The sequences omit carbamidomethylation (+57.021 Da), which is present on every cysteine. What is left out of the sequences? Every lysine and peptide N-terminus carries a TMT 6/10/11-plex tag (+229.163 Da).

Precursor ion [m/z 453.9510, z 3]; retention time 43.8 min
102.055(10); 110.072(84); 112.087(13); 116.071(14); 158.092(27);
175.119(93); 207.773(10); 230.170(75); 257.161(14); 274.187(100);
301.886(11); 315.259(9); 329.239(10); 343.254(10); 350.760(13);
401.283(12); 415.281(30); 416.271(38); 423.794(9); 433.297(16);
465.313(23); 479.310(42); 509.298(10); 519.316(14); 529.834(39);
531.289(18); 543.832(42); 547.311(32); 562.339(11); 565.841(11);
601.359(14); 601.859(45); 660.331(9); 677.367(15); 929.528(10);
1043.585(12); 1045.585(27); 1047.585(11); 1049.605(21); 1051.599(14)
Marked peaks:
274.187	y2
175.119	y1
230.170	whole tag
479.310	b4^2
543.832	b5^2
415.281	b3^2
158.092	y1-NH3
531.289	y4
257.161	y2-NH3
350.760	b2^2
112.087	R-NH3 immonium
102.055	E immonium
343.254	b1
509.298	y6^2
315.259	a1
660.331	y5
Peptide candidates:
- LKEQEVR - very strong
Elemental formula: C54[13C]8H108N14[15N]2O17; Monoisotopic mass: 1358.8287 Da; Precursor error: +1.8 ppm; Explained intensity: 51%; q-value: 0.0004; Organism: Mus musculus; Order taken from the database: none

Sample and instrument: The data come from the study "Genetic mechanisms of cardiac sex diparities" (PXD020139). The origin of the sample is Mus musculus. Sample conditions: material: heart; mixed conditions: sexes and strains or genotypes in one TMT set; fraction: 3. The digest was prepared with trypsin. The fragmentation method was HCD, and the measurements were made on Q Exactive HF.